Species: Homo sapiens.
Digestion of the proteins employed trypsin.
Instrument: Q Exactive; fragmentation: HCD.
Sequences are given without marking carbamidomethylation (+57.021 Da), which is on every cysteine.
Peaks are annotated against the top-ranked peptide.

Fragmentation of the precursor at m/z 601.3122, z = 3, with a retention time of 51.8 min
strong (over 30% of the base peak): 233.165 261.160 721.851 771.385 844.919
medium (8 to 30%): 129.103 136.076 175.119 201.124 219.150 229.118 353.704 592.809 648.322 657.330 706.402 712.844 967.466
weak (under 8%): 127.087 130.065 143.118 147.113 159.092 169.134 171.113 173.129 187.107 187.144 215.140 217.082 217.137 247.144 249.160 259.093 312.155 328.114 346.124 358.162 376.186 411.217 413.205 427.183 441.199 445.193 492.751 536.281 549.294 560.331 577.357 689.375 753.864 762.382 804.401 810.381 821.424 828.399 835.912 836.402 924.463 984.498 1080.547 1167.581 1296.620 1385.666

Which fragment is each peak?
175.12 is y1 +R, 577.36 is y4 +FVR, 706.40 is y5 +E, 353.70 is y5^2+, 821.42 is y6 +D, 411.22 is y6^2+, 984.50 is y7 +Y, 492.75 is y7^2+, 549.29 is y8^2+ +I, 592.81 is y9^2+ +S, 657.33 is y10^2+ +E, 721.85 is y11^2+ +E, 771.39 is y12^2+ +V, 844.92 is y13^2+ +F, 261.16 is b2 +IF, 560.33 is y4-NH3, 689.38 is y5-NH3, 804.40 is y6-NH3, 967.47 is y7-NH3, 1080.55 is y8-NH3, 1167.58 is y9-NH3, 1296.62 is y10-NH3, 648.32 is y10-H2O^2+, 712.84 is y11-H2O^2+, 762.38 is y12-H2O^2+, 835.91 is y13-H2O^2+, 836.40 is y13-NH3^2+, 233.17 is a2, 173.13 is SI-CO internal, 201.12 is SI internal, 217.08 is ES internal, 219.15 is FV-CO internal, 229.12 is VE internal, 247.14 is FV internal, 259.09 is EE internal, 328.11 is EES-H2O internal, 346.12 is EES internal, 358.16 is VEE internal, 376.19 is FVE internal, 445.19 is VEES internal, 136.08 is imm Y

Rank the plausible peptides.
IFVEESIYDEFVRR
ID confidence: very high